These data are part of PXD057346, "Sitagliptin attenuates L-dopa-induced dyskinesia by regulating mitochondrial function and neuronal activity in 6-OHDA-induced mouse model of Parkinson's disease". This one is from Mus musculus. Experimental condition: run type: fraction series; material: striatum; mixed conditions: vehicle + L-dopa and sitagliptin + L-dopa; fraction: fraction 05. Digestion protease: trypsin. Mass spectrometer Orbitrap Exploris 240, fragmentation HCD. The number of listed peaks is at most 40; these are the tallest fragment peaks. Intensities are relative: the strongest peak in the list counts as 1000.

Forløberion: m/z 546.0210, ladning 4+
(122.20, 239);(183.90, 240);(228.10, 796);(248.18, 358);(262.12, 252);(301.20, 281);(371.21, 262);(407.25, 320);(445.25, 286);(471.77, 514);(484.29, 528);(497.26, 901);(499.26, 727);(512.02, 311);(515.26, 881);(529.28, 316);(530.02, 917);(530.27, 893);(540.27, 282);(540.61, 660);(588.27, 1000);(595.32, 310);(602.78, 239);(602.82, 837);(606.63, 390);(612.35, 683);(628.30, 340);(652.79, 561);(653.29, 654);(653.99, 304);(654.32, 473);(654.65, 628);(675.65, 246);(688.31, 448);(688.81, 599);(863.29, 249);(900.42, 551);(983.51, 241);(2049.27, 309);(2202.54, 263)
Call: [TMT6plex]-AM[Oxidation]DEERFDEAIQLRGR 90%
Mods: a TMT 6/10/11-plex tag on the N-terminus and oxidation on M2; Chemical formula: C88[13C]4H150N27[15N]O31S; Calculated mass: 2180.0847 Da; Precursor mass error: -13.6 ppm; Matched intensity: 40%; Bond coverage: 7 of 15; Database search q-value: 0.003; Species: Mus musculus; Measured neutral mass: 2180.055 Da
Assignments:
407.25  y7 2+
471.77  y8 2+ +E
529.28  y9 2+ +D
602.82  y10 2+ +F
497.26  y12 3+ +ER
540.27  y13 3+ +E
301.20  b1 +[TMT6plex]-A
371.21  y3-NH3
484.29  y4-NH3
612.35  y5-NH3
499.26  b3-CH4SO
628.30  b4-CH4SO
530.02  p-CH4SO 4+
530.27  p-CH4SO 4+ iso1